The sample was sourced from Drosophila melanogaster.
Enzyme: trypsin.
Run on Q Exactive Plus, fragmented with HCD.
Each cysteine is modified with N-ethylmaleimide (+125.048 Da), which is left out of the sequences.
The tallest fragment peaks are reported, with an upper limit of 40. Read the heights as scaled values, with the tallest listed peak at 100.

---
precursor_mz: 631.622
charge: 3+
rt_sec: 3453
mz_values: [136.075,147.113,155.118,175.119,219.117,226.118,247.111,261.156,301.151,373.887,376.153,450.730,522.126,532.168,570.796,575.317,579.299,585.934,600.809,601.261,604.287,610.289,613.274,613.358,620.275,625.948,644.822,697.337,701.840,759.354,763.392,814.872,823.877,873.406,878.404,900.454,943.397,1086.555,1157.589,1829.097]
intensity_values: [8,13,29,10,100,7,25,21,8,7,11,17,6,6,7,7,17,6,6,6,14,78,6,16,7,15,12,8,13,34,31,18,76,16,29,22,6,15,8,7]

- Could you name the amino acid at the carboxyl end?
  It is lysine (K).

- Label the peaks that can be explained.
  147.11 [y1] | 219.12 [a2] | 247.11 [b2] | 261.16 [y2] | 376.15 [b3] | 450.73 [y8^2+] | 575.32 [y5] | 579.30 [y11^2+] | 610.29 [precursor-CH4SO^3+] | 625.95 [precursor-NH3^3+] | 644.82 [y12^2+] | 701.84 [y13^2+] | 759.35 [y14^2+] | 763.39 [y7] | 814.87 [y15-H2O^2+] | 823.88 [y15^2+] | 873.41 [y16^2+] | 900.45 [y8] | 1086.56 [y10] | 1157.59 [y11]

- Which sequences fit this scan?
  M[Oxidation]VEDNMASVHSTSQVNK [0.99]

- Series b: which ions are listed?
  b2 and b3.

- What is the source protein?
  Protein purity of essence (poe, Q9VLT5), residues 3909 to 3925.

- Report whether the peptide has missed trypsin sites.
  Missed cleavages: none.

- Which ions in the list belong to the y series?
  y1, y2, y5, y7, y8, y10, y11, y12, y13, y14, y15 and y16.